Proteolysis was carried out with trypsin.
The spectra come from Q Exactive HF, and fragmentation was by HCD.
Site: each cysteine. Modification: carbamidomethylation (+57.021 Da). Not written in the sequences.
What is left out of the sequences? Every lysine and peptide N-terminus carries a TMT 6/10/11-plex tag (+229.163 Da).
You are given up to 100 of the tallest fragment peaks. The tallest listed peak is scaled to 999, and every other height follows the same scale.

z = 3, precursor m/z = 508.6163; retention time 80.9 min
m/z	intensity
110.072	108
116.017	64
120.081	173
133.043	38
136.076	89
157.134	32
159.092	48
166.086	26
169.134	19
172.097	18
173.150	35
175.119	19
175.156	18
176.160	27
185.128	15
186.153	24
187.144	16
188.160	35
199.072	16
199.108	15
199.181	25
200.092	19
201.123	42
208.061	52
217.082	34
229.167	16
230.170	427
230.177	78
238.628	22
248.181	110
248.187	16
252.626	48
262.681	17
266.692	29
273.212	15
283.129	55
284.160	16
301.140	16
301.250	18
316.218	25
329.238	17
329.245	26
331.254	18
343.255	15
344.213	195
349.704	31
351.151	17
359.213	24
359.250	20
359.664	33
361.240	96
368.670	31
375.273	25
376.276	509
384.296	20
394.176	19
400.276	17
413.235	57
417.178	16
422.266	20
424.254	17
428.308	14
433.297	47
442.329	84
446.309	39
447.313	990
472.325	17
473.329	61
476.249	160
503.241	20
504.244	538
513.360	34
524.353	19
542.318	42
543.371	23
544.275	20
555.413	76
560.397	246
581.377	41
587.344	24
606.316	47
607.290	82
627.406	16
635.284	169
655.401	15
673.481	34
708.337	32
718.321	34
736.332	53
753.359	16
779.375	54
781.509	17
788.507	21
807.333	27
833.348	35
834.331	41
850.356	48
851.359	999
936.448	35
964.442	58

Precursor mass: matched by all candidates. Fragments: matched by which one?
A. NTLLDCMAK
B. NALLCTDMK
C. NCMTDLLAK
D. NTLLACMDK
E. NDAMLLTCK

C - NCMTDLLAK. The matched b and y ions number 3 for A, 2 for B, 11 for C, 2 for D and 2 for E.

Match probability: 99%
Marked peaks:
y1 376.276
y2 447.313
y3 560.397
y4 673.481
y5 788.507
b1 344.213
b2 504.244
b3 635.284
b4 736.332
b5 851.359
b6 964.442
y1-NH3 359.250
y3-NH3 543.371
b4-H2O 718.321
b5-H2O 833.348
b5-NH3 834.331
a1 316.218
a2 476.249
a3 607.290
a4 708.337
a6 936.448
int. LA-CO 157.134
int. LA 185.128
int. TD-H2O 199.072
int. TD 217.082
C(cam) immonium 133.043
intact tag 230.170